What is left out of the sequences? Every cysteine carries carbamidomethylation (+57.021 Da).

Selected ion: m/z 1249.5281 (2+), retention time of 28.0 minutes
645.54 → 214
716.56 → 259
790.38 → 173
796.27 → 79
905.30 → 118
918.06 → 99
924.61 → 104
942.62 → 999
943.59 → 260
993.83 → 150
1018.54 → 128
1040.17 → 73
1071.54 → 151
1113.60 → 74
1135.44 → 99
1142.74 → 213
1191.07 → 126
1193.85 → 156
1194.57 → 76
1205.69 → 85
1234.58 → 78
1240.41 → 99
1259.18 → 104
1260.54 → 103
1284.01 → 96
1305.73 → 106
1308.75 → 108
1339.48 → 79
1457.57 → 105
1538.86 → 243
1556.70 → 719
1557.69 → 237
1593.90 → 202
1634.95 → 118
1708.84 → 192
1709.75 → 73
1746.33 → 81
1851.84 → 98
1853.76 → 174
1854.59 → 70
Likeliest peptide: IN[Deamidated]GCLACDQCYAEPEAPCIQK
Reliability: fairly confident, 85%
Lower-ranked matches: none close
Modifications: deamidation on N2 | Error: +1.4 ppm | Intensity explained: 73% | Bond coverage: 9 of 20 | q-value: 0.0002
Matched peaks: [(645.54, "y5"), (716.56, "y6"), (790.38, "b7"), (905.30, "b8"), (924.61, "y8-H2O"), (942.62, "y8"), (943.59, "y8 iso1"), (1071.54, "y9"), (1135.44, "y19 2+"), (1142.74, "y10"), (1240.41, "p-H2O 2+"), (1305.73, "y11"), (1339.48, "b11-NH3"), (1538.86, "b13-H2O"), (1556.70, "b13"), (1557.69, "b13 iso1"), (1593.90, "y13"), (1708.84, "y14"), (1709.75, "y14 iso1"), (1851.84, "y15-NH3"), (1853.76, "b16"), (1854.59, "b16 iso1")]

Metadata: Species sampled: Eubacterium limosum. Experimental condition: strain: ATCC 8486; genome: CP019962.1; material: cells; treatment: gamma-butyrobetaine as growth substrate; dose: 50 mM; medium: defined anaerobic low salt medium. Digestion was done with trypsin. The mass spectrometer was Orbitrap Fusion. Fragment m/z values are accurate only to about 0.5.